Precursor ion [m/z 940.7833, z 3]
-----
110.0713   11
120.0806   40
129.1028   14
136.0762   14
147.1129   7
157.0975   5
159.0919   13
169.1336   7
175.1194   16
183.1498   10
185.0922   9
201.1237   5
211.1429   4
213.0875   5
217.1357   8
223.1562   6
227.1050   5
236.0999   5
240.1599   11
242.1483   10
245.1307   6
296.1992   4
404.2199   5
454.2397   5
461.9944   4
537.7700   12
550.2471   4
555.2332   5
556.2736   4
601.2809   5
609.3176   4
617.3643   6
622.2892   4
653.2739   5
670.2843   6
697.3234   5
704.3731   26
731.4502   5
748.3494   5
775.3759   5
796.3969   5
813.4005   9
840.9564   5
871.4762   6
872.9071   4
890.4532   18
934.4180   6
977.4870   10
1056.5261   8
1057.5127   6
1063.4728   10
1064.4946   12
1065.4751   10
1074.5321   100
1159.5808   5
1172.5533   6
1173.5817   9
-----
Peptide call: LQQADWAPDFGPSSFVPSWGATATGAR [90%]
Modifications: none | Elemental formula: C128H182N34O39 | Calculated mass: 2819.3303 Da | Matched intensity: 56% | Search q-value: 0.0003 | From protein: Formimidoyltransferase-cyclodeaminase (FTCD, O95954) | Position in protein: 153-179 | Precursor neutral mass: 2819.328 Da
Peak identities:
| m/z | ion |
|---|---|
| 1074.5321 | y11 |
| 120.0806 | imm F |
| 704.3731 | y8 |
| 890.4532 | y9 |
| 175.1194 | y1 |
| 159.0919 | imm W |
| 537.7700 | y11++ |
| 977.4870 | y10 |
| 242.1483 | b2 |
| 813.4005 | b7 |
| 185.0922 | PS internal |
| 1173.5817 | y12 |
| 1056.5261 | y11-H2O |
| 1172.5533 | b10 |
| 1057.5127 | y11-NH3 |
| 157.0975 | PS-CO internal |
| 796.3969 | y16++ |
| 213.0875 | PD internal |
| 404.2199 | y4 |
| 556.2736 | b5 |

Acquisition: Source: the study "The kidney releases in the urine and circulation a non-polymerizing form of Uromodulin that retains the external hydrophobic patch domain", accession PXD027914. This sample is of Homo sapiens origin. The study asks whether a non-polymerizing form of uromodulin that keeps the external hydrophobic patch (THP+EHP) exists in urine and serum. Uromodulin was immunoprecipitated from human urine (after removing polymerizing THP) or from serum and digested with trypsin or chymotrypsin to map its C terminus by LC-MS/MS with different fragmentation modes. Experimental condition: material: urine; method: Orbitrap Exploris 480, FAIMS 3 compensation voltages, 180 min gradient. Peptides were produced with trypsin as the protease. Peptide fragmentation: HCD.